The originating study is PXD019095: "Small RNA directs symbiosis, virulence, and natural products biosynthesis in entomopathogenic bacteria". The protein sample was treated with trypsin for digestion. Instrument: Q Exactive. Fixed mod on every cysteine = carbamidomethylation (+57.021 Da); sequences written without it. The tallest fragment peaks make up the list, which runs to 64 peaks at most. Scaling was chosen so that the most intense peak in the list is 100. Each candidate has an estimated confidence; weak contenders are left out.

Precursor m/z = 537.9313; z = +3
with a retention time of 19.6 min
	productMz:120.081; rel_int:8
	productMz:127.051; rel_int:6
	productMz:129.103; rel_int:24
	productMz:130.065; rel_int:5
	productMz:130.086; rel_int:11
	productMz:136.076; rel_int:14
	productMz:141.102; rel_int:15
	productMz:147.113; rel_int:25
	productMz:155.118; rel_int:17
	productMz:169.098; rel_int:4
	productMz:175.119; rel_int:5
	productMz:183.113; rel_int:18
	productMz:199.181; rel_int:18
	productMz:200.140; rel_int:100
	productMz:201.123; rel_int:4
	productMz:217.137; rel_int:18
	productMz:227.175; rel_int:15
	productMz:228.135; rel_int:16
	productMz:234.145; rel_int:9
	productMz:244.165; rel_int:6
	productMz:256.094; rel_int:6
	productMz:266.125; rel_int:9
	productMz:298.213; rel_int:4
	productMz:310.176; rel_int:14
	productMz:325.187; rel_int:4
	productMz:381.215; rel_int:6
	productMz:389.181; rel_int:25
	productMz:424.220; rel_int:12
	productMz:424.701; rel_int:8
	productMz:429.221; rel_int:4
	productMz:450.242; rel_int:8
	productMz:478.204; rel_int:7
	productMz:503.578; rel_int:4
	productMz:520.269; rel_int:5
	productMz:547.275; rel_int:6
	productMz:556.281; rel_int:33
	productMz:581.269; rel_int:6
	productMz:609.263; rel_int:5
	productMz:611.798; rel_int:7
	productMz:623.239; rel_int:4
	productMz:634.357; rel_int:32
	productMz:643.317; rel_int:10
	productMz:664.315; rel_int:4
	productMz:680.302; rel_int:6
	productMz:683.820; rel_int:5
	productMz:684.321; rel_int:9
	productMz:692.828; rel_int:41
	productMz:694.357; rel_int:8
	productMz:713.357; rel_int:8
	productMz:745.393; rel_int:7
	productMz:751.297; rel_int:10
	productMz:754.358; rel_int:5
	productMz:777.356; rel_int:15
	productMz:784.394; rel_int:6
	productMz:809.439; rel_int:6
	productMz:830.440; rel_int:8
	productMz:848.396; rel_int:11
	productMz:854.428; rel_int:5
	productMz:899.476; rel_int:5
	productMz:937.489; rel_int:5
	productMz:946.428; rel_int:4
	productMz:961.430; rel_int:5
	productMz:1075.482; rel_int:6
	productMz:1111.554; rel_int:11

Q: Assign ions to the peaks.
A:
y(1) +K 147.11
y(2) +Y 310.18
y(3) +N 424.22
y(5) +PI 634.36
y(7) +HQ 899.48
y(7)^2 450.24
y(9) +PD 1111.55
y(9)^2 556.28
y(11)^2 +SE 664.32
y(12)^2 +G 692.83
b(2) +NI 228.14
b(10) 1075.48
y(1)-H2O 129.10
y(1)-NH3 130.09
y(6)-NH3 745.39
y(9)-H2O^2 547.28
y(10)-H2O^2 611.80
y(12)-H2O^2 683.82
y(12)-NH3^2 684.32
a(2) 200.14
internal HQ 266.13
internal PIN 325.19
internal PDHQ 478.20
imm(Y) 136.08

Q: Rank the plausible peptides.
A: {"NIGSEPDHQPINYK": "very high"}

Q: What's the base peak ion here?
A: The peak at m/z 200.140 is the ion a(2), which here means the first 2 residues (NI), charge 1+, minus CO.

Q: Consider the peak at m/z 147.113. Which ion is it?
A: Ion y(1) is the peak at m/z 147.113: the last residue (K), charge 1+.